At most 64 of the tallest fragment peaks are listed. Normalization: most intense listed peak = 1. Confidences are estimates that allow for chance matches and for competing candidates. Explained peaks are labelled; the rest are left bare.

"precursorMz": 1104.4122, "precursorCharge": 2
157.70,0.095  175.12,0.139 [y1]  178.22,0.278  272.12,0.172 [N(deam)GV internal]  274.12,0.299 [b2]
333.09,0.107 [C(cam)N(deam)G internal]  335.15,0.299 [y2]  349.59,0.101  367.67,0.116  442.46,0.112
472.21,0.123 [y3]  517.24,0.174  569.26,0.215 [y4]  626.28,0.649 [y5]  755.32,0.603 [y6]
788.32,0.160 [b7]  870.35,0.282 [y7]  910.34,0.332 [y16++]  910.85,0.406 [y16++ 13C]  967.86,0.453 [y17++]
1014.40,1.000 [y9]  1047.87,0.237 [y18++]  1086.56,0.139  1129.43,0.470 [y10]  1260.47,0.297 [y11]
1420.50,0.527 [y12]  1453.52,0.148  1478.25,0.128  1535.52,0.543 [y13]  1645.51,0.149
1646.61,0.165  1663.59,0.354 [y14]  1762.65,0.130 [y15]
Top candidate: LC(cam)N(deam)GVQDC(cam)MDGSDEGPHC(cam)R
Certainty: high, 98%
Lower-ranked matches: none in contention
Chemical formula: C83H130N28O35S4 | Theoretical neutral mass: 2206.8136 Da | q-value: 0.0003 | Protein: Prolow-density lipoprotein receptor-related protein 1 (LRP1, Q07954) | Location: 91-109 | Stretches of unproven order: G11-S12

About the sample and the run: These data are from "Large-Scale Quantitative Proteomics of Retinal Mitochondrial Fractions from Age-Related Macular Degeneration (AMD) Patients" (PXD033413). Origin (species): Homo sapiens. Sample details: material: retinal pigment epithelium, organelle-enriched fraction; clinical group: no AMD (Minnesota Grading System stage 1). Peptides were produced with trypsin as the protease. Spectra were acquired on Orbitrap Fusion Lumos.